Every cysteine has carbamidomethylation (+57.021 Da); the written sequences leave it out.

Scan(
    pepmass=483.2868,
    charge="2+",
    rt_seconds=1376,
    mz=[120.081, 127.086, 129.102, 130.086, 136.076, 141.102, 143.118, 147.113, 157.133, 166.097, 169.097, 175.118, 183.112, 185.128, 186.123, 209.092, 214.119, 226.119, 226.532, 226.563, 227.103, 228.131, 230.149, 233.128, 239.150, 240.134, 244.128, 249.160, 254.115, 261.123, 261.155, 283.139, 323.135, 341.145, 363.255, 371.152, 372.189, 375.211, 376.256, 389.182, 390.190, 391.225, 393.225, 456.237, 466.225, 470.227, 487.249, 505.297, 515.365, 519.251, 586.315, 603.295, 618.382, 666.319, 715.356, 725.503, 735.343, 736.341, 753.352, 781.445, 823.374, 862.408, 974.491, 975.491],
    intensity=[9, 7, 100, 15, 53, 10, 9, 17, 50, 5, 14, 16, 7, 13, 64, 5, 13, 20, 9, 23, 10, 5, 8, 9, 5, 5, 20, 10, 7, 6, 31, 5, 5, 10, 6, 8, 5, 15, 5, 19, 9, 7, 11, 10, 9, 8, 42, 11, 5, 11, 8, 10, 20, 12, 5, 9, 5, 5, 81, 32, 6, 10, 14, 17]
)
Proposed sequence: ALYLETKK
How sure: secure, 99%
Mods: none | Elemental formula: C45H76N10O13 | Calculated monoisotopic mass: 964.5593 Da | Error: -0.3 ppm | Backbone bonds with an ion: 5 of 7 | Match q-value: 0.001 | Protein's organism: Fervidobacterium changbaicum | Neutral mass: 964.559 Da
Peak assignments: 129.10 (y1-H2O), 130.09 (y1-NH3), 136.08 (imm. Y), 147.11 (y1), 157.13 (a2), 185.13 (b2), 376.26 (y3), 391.23 (y6^2), 505.30 (y4), 618.38 (y5), 781.45 (y6)

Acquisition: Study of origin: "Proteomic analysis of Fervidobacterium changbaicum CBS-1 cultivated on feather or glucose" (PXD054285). Source organism: Fervidobacterium changbaicum. Recorded for this sample: strain: CBS-1; genome: CP026721. Cleaved with trypsin. The instrument used was Orbitrap Exploris 480.